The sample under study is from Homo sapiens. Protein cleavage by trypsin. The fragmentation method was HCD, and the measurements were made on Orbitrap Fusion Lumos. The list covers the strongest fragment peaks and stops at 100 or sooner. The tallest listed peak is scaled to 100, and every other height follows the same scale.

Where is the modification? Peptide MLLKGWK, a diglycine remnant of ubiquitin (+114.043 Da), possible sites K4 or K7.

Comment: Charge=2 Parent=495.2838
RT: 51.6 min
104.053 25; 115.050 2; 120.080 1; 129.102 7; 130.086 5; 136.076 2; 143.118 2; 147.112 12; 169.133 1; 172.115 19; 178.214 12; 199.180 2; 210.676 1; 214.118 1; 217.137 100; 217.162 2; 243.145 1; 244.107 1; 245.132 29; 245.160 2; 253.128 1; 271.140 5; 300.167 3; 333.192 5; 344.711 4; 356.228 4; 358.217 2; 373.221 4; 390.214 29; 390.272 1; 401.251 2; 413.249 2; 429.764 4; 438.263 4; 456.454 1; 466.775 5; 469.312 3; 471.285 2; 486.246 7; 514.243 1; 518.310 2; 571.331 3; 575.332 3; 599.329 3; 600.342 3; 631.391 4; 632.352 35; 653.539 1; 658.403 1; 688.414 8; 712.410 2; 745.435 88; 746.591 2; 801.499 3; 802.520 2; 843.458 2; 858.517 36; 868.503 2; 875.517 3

It is on K4, making the peptide MLLK(+114.04)GWK. K4, not K7, is consistent with y1 at 147.112, y2 at 333.192 and y3 at 390.214.

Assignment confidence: near certain, 99%
Labelled peaks:
147.11,y1
333.19,y2
390.21,y3
632.35,y4
745.44,y5
373.22,y5++
858.52,y6
429.76,y6++
245.13,b2
358.22,b3
843.46,b6
129.10,y1-H2O
130.09,y1-NH3
217.14,a2
244.11,int GW
300.17,int K(+114.04)G
356.23,int LK(+114.04)
413.25,int LK(+114.04)G
469.31,int LLK(+114.04)
486.25,int K(+114.04)GW
599.33,int LK(+114.04)GW
104.05,Imm-M